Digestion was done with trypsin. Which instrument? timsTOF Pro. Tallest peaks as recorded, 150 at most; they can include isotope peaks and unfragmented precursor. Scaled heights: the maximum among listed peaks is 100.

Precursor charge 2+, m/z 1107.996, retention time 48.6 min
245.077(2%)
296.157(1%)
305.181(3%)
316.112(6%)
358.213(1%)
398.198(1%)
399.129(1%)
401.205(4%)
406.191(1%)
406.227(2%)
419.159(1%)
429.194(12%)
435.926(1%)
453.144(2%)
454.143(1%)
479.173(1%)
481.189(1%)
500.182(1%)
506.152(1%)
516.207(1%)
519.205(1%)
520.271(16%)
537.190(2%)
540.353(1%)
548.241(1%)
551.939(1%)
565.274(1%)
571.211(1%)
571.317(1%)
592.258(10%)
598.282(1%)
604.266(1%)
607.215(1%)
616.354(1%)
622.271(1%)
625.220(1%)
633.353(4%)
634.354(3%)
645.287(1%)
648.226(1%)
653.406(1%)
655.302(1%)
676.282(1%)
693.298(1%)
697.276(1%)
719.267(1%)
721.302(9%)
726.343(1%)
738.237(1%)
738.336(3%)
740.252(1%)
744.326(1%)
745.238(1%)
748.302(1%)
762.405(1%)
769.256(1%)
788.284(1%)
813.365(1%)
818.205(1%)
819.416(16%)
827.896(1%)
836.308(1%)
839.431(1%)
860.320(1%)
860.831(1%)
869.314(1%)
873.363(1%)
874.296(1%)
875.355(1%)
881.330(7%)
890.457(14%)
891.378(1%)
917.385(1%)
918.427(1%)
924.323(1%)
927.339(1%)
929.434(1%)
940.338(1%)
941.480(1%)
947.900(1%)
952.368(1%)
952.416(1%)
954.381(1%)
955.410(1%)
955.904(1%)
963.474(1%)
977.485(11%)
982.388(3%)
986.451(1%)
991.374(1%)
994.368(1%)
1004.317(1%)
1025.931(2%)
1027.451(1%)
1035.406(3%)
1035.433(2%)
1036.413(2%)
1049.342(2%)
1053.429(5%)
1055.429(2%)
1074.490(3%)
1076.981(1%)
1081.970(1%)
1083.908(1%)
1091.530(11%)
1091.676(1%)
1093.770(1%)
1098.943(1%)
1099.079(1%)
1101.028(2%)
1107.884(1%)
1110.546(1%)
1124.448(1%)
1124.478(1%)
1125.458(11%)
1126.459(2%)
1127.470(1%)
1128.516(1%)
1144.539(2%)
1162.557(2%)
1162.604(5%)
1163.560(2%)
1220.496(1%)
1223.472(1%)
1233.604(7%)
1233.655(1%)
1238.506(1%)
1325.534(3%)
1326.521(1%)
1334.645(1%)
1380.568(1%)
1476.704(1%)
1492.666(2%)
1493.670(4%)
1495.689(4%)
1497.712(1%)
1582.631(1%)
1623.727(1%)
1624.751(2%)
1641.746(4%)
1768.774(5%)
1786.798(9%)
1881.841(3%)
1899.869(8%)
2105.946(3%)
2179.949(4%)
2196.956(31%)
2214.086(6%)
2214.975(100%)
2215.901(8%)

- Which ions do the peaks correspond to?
  245.077,b2
305.181,y3
316.112,b3
401.205,a4
406.227,y4
429.194,b4
453.144,YEC[Carbamidomethyl] internal
520.271,y5
592.258,b5
633.353,y6
634.354,y6 M+1
721.302,b6
762.405,y7
819.416,y8
881.330,b7
890.457,y9
954.381,a8
977.485,y10
982.388,b8
1035.406,b9-H2O
1036.413,b9-H2O M+1
1053.429,b9
1074.490,y11-NH3
1091.530,y11
1124.448,b10
1144.539,y12-H2O
1162.557,y12
1163.560,y12 M+1
1220.496,b11-H2O
1233.604,y13
1238.506,b11
1325.534,b12
1334.645,y14
1582.631,b15
1623.727,y16
1768.774,y17-H2O
1786.798,y17
1881.841,y18-H2O
1899.869,y18
2214.975,p

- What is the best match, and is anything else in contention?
  DEAIYEC[Carbamidomethyl]TAANSAGEINTSAK, 99%

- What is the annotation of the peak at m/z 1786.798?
  m/z 1786.798 is labelled y17, which refers to the last 17 residues (YECTAANSAGEINTSAK), charge 1+.

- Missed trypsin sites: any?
  None present.